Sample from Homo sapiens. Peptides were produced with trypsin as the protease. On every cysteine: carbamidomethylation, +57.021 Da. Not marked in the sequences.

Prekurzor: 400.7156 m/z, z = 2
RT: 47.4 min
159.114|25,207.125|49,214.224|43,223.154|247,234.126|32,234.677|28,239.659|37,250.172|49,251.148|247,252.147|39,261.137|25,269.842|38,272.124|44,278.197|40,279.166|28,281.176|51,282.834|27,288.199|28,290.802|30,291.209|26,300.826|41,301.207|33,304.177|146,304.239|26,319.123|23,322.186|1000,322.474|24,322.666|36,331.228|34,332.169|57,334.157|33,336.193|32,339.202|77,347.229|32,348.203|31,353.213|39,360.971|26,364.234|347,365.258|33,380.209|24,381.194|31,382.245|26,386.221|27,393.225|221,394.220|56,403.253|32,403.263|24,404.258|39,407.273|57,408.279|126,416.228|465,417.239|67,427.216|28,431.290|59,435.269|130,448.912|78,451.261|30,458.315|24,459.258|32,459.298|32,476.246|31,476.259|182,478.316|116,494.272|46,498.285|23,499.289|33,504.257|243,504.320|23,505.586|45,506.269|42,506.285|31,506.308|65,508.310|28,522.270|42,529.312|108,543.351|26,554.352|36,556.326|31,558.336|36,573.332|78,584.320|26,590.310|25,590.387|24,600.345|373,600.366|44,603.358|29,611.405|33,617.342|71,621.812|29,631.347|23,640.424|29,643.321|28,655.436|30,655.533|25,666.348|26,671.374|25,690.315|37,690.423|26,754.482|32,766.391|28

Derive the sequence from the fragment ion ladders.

Charge 2+ and m/z 400.7156 put the neutral mass of the precursor at 799.417 Da.

y series, read from the C-terminus, beginning at water plus a proton (19.018):
y2 279.166: +260.148 = a gap that may be F + L/I (this step gives no order)
y3 416.228: +137.062 = H
y4 529.312: +113.084 = L/I
y5 600.345: +71.033 = A
y6 671.374: +71.029 = A
End of the y ladder to MH+: 129.05 = E

From a start of one proton (1.007), the b ions read from the N-terminal end:
b 272.124: +271.117 = a gap that may be D + R (this step gives no order)
b 522.270: +250.146 = a gap that may be H + L/I (this step gives no order)
MH+ less water exceeds the last b ion by 260.14, corresponding to a gap that may be F + L/I (this step gives no order)

So far the sequence reads EAALH[gap 260.148], with masses in place of the unread parts. L = Leu or Ile.

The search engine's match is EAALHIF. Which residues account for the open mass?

260.148 Da is IF, whose residues add up to 260.152.
Whole peptide: calculated 799.423 Da, measured 799.417.

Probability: 95%
Matched peaks:
279.166 y2 +IF
416.228 y3 +H
529.312 y4 +L
600.345 y5 +A
671.374 y6 +A
336.193 y6++
272.124 b3 +EAA
522.270 b5 +LH
504.257 b5-H2O
617.342 b6-H2O
494.272 a5
322.186 int ALH
364.234 int LHI
393.225 int AALH
435.269 int ALHI